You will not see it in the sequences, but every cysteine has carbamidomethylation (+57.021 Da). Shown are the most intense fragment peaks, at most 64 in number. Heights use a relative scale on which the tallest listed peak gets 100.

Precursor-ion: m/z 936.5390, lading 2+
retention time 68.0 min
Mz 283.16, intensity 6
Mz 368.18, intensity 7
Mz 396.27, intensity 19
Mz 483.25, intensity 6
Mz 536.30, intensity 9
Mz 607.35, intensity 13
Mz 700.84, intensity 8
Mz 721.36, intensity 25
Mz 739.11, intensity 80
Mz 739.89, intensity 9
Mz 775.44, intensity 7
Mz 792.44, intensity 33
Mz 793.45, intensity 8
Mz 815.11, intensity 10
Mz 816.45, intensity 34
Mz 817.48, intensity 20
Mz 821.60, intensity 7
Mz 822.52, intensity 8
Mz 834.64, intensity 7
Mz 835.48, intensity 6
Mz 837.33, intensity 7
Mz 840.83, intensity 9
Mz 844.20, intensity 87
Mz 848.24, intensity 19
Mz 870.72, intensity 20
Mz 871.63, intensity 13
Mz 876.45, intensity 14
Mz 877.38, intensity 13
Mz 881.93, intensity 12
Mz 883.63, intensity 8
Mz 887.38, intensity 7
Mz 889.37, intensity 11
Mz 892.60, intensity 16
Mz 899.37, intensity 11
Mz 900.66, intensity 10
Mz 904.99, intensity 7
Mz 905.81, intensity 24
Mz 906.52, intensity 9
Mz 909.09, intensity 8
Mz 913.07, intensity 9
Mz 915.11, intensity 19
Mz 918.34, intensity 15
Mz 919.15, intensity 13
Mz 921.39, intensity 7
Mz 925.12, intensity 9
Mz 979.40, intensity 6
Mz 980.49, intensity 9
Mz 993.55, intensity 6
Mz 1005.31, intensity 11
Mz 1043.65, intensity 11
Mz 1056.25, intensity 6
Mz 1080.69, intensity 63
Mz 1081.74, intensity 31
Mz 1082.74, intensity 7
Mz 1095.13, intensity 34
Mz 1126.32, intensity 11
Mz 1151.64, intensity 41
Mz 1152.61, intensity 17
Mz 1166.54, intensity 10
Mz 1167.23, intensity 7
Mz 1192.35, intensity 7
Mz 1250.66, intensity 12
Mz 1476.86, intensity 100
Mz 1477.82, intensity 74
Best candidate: GQPIPEVAPLPGEIVVEK
Certainty: probable
Also possible: nothing close
Calculated mass: 1871.0404 Da
Mass error: +12.3 ppm
Intensity explained: 57%
Bonds covered: 8 of 17
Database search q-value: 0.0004
Observed mass: 1871.063 Da
Order taken from the database: G1-Q2, P5-E6, P11-K18
Interpreted peaks:
| m/z | ion |
|---|---|
| 283.16 | b3 |
| 368.18 | a4 |
| 396.27 | b4 |
| 483.25 | y9-H2O(2+) |
| 721.36 | b7 |
| 739.11 | y14(2+) |
| 775.44 | b8-NH3 |
| 792.44 | b8 |
| 793.45 | b8 iso1 |
| 844.20 | y16(2+) |
| 870.72 | y8 |
| 871.63 | y8 iso1 |
| 889.37 | b9 |
| 1080.69 | y10 |
| 1081.74 | y10 iso1 |
| 1151.64 | y11 |
| 1152.61 | y11 iso1 |
| 1250.66 | y12 |
| 1476.86 | y14 |
| 1477.82 | y14 iso1 |

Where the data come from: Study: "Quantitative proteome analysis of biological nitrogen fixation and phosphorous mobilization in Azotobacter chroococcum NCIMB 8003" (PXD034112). Recorded for this sample: organism: Azotobacter chroococcum; strain: NCIMB 8003; material: cells. The protein sample was treated with trypsin for digestion. Instrument: Orbitrap Fusion, CID. MS2 resolution: low (0.5 m/z tolerance).